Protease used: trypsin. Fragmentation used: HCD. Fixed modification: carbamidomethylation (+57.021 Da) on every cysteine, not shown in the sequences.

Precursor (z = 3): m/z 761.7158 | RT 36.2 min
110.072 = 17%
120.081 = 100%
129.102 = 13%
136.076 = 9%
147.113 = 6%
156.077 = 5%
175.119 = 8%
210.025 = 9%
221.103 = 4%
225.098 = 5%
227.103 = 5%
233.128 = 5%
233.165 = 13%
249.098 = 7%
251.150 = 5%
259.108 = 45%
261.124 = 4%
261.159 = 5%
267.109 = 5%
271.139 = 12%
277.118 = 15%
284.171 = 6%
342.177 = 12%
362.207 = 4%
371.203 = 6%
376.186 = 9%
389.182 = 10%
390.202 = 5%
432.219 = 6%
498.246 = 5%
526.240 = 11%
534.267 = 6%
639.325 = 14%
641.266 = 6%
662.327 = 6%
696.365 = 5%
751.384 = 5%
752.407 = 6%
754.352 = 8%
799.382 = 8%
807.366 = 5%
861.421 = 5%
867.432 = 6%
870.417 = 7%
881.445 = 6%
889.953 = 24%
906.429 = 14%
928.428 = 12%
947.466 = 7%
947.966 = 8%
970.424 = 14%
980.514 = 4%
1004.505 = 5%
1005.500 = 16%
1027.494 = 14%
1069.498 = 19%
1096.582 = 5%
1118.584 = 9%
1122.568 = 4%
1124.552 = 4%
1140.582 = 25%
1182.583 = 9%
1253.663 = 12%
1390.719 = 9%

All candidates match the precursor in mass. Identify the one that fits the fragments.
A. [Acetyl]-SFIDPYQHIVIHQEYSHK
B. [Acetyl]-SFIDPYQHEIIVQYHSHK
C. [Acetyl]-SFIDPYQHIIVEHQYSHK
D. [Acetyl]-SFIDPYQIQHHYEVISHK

Answer: C
In terms of matched b and y ions, the counts are 12 for A, 10 for B, 15 for C and 9 for D.

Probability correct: 90%
Peak assignments: imm. F = 120.081; b2-H2O = 259.108; y9 = 1140.582; y14++ = 889.953; imm. H = 110.072; b2 = 277.118; y8 = 1027.494; int. PYQHI = 639.325; y1-H2O = 129.102; int. FI-CO = 233.165; y10 = 1253.663; y7 = 928.428; int. PYQH = 526.240; int. PYQ = 389.182; int. FID = 376.186; y11 = 1390.719; imm. Y = 136.076; b15-H2O++ = 947.966; y6 = 799.382; int. EH-H2O = 249.098; y15++ = 947.466; y2 = 284.171; y3 = 371.203; y14-NH3++ = 881.445; y5 = 662.327; int. PYQHII = 752.407; y1 = 147.113; y4 = 534.267; int. PY-CO = 233.128; int. HI = 251.150; int. SH = 225.098; b3 = 390.202; y12-NH3++ = 751.384; int. FI = 261.159; int. EH = 267.109; y9-H2O = 1122.568; a3 = 362.207; int. PY = 261.124